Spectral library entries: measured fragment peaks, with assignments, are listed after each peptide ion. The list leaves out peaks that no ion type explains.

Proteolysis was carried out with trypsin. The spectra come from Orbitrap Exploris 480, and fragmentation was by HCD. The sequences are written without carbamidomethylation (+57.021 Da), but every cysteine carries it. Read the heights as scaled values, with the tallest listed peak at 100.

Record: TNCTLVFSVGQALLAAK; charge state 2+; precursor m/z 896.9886
101.070 5 immonium Q
120.080 3 immonium F
129.102 5 y1-H2O+
133.043 12 immonium C(cam)
147.112 8 y1+
213.159 4 int LV
216.097 17 b2+
218.149 9 y2+
262.084 4 int CT
275.079 4 int NC
289.186 11 y3+
348.131 4 a3+
357.158 4 int CTL-H2O
358.115 3 b3-H2O+
375.169 7 int CTL
376.127 15 b3+
402.269 10 y4+
459.164 8 b4-H2O+
474.236 5 int CTLV
477.174 10 b4+
515.352 5 y5+
562.263 7 a5+
572.247 17 b5-H2O+
573.236 9 b5-NH3+
586.393 7 y6+
590.257 15 b5+
661.328 3 a6+
671.313 7 b6-H2O+
672.303 9 b6-NH3+
689.326 10 b6+
714.448 4 y7+
771.470 40 y8+
870.538 14 y9+
957.569 52 y10+
1104.637 100 y11+
1203.706 54 y12+
1316.790 20 y13+
1417.839 15 y14+
How sure: very high, 99%